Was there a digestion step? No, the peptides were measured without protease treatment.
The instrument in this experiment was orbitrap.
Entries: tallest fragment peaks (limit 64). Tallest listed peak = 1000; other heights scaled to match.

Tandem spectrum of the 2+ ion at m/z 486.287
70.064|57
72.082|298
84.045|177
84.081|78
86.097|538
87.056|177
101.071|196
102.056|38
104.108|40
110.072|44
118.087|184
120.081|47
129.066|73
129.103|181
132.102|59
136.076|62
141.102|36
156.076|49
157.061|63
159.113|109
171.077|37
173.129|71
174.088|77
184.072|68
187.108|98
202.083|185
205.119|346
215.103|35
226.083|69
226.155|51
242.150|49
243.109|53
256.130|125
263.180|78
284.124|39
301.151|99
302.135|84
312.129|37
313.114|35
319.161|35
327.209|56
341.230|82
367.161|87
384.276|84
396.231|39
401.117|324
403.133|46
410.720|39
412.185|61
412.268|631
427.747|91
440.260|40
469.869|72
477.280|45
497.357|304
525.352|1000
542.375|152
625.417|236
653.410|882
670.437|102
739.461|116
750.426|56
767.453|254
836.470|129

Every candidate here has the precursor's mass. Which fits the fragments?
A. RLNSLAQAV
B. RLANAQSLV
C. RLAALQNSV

C, RLAALQNSV.

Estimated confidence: almost certain, 99%
Fragment assignments:
  72.082 imm V
  84.045 imm Q-NH3
  86.097 imm L/I
  87.056 imm N
  101.071 imm Q
  118.087 y1
  174.088 NS-CO internal
  184.072 NS-H2O internal
  187.108 y2-H2O
  202.083 NS internal
  205.119 y2
  242.150 LQ internal
  243.109 QN internal
  263.180 b5²⁺
  301.151 y3-H2O
  302.135 y3-NH3
  319.161 y3
  327.209 b6²⁺
  341.230 b3
  412.268 b4
  427.747 b8²⁺
  477.280 precursor-H2O²⁺
  497.357 a5
  525.352 b5
  625.417 a6
  653.410 b6
  739.461 a7
  750.426 b7-NH3
  767.453 b7
  836.470 b8-H2O